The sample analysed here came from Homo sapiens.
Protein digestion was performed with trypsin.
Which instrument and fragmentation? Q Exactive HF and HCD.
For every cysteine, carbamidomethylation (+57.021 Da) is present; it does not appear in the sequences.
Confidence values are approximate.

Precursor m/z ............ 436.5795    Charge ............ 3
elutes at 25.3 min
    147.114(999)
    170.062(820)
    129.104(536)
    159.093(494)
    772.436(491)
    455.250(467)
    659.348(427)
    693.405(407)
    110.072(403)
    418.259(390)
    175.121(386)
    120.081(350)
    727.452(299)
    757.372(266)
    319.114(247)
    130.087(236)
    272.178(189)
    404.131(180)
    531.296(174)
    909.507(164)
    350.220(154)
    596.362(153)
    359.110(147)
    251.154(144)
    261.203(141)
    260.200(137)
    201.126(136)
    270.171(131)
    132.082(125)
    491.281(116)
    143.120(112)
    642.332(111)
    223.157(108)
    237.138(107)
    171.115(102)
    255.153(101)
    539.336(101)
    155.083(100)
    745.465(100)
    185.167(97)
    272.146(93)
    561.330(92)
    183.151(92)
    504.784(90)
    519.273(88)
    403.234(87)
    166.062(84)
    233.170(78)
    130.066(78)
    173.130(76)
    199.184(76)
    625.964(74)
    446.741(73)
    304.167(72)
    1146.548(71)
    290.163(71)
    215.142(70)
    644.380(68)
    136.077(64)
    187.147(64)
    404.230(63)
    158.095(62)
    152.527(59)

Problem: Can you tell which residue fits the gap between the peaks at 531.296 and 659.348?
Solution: A difference of 128.052 is observed; it matches glutamine (Q), residue mass 128.059.

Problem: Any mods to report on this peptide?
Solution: No, none.

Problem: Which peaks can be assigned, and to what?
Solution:
* 175.121 = y1
* 304.167 = y2
* 403.234 = y3
* 531.296 = y4
* 659.348 = y5
* 772.436 = y6
* 909.507 = y7
* 455.250 = y7++
* 504.784 = y8++
* 561.330 = y9++
* 158.095 = y1-NH3
* 642.332 = y5-NH3
* 446.741 = y7-NH3++
* 272.178 = a2
* 350.220 = int LVH
* 110.072 = H immonium
* 159.093 = W immonium

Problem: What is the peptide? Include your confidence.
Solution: WLVHLQQVER
Confidence in the match: secure, 99%
Other candidates: n/a

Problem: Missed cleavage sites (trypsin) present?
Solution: There are none.

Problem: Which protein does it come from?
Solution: Protein transport protein Sec16A (SEC16A, O15027), residues 1876 to 1885.

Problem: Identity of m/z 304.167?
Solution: It is y2 at m/z 304.167: the last 2 residues (ER), charge 1+.